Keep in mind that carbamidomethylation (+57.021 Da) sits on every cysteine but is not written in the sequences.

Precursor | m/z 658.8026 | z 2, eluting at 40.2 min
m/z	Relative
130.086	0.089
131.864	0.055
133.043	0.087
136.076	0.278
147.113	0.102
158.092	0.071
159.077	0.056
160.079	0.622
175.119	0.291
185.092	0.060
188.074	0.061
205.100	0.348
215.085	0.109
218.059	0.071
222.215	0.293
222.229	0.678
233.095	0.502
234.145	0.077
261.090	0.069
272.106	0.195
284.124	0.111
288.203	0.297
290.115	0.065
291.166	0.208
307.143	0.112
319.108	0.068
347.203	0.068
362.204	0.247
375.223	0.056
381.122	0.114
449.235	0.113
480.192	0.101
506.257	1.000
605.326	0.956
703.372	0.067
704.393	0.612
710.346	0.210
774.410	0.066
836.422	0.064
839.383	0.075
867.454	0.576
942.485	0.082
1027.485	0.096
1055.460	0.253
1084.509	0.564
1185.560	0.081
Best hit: MTGCYVVGSAGSK [high]
Calculated monoisotopic mass: 1315.5901 Da
Precursor error: +0.4 ppm
Share of listed intensity explained: 65%
Protein's organism: Cajanus cajan
Measured neutral mass: 1315.591 Da
Assignments: 147.113 [y1], 234.145 [y2], 291.166 [y3], 362.204 [y4], 449.235 [y5], 506.257 [y6], 605.326 [y7], 704.393 [y8], 867.454 [y9], 1027.485 [y10], 1084.509 [y11], 1185.560 [y12], 233.095 [b2], 290.115 [b3], 130.086 [y1-NH3], 215.085 [b2-H2O], 272.106 [b3-H2O], 205.100 [a2], 159.077 [int TG], 218.059 [int GC], 319.108 [int TGC], 381.122 [int GCY], 480.192 [int GCYV], 133.043 [immonium C(cam)], 136.076 [immonium Y]

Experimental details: The analysed material came from Cajanus cajan. Sample conditions: material: leaf. Protein cleavage by trypsin. Instrument | Q Exactive HF.